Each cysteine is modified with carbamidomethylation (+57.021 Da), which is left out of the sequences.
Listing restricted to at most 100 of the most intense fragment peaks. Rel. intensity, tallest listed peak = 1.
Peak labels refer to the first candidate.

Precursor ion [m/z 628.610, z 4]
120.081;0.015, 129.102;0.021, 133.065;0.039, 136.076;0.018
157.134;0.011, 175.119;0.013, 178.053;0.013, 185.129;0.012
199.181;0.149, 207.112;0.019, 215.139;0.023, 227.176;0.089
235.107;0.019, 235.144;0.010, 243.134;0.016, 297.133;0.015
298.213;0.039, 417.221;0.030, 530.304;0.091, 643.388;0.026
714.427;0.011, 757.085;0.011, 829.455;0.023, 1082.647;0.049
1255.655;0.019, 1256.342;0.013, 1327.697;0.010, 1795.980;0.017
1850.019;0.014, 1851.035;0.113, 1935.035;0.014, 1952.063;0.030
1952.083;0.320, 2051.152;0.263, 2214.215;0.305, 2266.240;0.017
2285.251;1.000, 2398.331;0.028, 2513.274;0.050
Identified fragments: y1 +R = 175.119, y9 = 1082.647, y16 = 1851.035, y17 +T = 1952.083, y18 +V = 2051.152, y19 +Y = 2214.215, y20 +A = 2285.251, y21 +I = 2398.331, b2 +LI = 227.176, b3 +A = 298.213, a2 = 199.181, internal IA-28 = 157.134, internal IA = 185.129, internal AY-28 = 207.112, internal AY = 235.107, Imm-F = 120.081, Imm-Y = 136.076
Candidates, best first:
#1 LIAYVTGVQNVRDVIPFPRTPR (0.90)
Mods: none | Monoisotopic mass: 2510.4122 Da | Intensity explained: 83% | Cleavages seen: 8 of 21 | From protein: Asparagine--tRNA ligase (asnS, P58694) | Position in protein: 441-462 | Species: Escherichia coli | Precursor neutral mass: 2510.411 Da | Residues the ladder does not order: G7-D13, V14-P21

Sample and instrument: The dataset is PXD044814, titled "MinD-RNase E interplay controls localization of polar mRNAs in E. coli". The sample was obtained from Escherichia coli. The study asks which proteins localize E. coli mRNAs to the cell poles. Polar transcripts tagged with MS2 binding sites, or an untagged binding-site control, were expressed in a minicell-producing strain. Proteins bound to MS2-GFP were pulled down from purified minicells with anti-GFP and identified by LC-MS/MS. The sample: strain: chi1488 (minicell-producing); material: minicells (cell poles); extract: anti-GFP pull-down of MS2-GFP-bound RNA, on-bead tryptic digest. Digestion enzyme: trypsin. The peptides were measured on Q Exactive Plus. The peak lists were processed by MaxQuant, which moves fragments of known charge to their 1+ m/z.